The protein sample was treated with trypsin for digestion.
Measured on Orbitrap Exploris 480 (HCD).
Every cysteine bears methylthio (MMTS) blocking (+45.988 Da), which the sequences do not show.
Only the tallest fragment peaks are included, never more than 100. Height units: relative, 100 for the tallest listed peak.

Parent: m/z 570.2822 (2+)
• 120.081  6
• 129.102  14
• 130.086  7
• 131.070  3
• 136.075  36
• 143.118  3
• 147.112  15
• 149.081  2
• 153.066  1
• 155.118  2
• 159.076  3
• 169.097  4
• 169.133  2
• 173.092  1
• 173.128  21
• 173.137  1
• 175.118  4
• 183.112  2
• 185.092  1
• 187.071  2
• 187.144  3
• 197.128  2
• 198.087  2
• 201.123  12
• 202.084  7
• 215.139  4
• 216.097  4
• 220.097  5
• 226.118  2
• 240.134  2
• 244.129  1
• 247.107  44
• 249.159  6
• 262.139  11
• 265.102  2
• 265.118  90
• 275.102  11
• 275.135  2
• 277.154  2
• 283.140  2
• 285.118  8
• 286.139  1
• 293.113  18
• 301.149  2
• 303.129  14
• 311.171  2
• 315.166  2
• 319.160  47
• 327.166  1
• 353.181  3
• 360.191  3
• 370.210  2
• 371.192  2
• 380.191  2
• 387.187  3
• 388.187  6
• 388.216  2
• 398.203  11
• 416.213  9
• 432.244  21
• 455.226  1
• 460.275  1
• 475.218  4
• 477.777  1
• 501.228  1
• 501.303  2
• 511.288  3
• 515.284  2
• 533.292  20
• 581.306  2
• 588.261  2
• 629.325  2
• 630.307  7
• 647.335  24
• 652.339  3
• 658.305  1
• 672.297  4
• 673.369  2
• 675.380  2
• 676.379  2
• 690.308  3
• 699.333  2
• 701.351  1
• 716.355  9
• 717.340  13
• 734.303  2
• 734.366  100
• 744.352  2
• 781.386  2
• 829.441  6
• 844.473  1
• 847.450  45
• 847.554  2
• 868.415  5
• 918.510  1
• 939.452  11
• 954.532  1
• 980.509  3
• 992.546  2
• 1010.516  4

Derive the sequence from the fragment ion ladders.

The precursor ion at m/z 570.2822 carries charge 2+, so its neutral mass is 1138.550 Da.

y series, C-terminal residue first, counted from water plus a proton (19.018):
y1 147.112: +128.094 = K
y2 262.139: +115.027 = D
y3 319.160: +57.021 = G
y4 432.244: +113.084 = L/I
y5 533.292: +101.048 = T
y6 647.335: +114.043 = N
y7 734.366: +87.031 = S
y8 847.450: +113.084 = L/I
y9 1010.516: +163.066 = Y
Final y -> MH+: 129.04 = E

Record: peptide EYLSNTIGDK, matched; mass 1138.551 Da, calculated. Note that the steps do not separate L from I.

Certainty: 0.99
Peak assignments: 129.102 [y1-H2O], 130.086 [y1-NH3], 136.075 [immonium Y], 147.112 [y1], 173.128 [LS-CO internal], 183.112 [LS-H2O internal], 187.144 [TI-CO internal], 197.128 [TI-H2O internal], 198.087 [NT-H2O internal], 201.123 [LS internal], 215.139 [TI internal], 216.097 [NT internal], 244.129 [y2-H2O], 249.159 [YL-CO internal], 262.139 [y2], 265.118 [a2], 275.102 [b2-H2O], 277.154 [YL internal], 285.118 [SNT-H2O internal], 286.139 [IGD internal], 293.113 [b2], 301.149 [y3-H2O], 303.129 [SNT internal], 315.166 [y6-H2O^2], 319.160 [y3], 387.187 [TIGD internal], 388.187 [b3-H2O], 416.213 [LSNT internal], 432.244 [y4], 475.218 [b4-H2O], 515.284 [y5-H2O], 533.292 [y5], 629.325 [y6-H2O], 630.307 [y6-NH3], 647.335 [y6], 690.308 [b6-H2O], 716.355 [y7-H2O], 717.340 [y7-NH3], 734.366 [y7], 829.441 [y8-H2O], 847.450 [y8], 1010.516 [y9]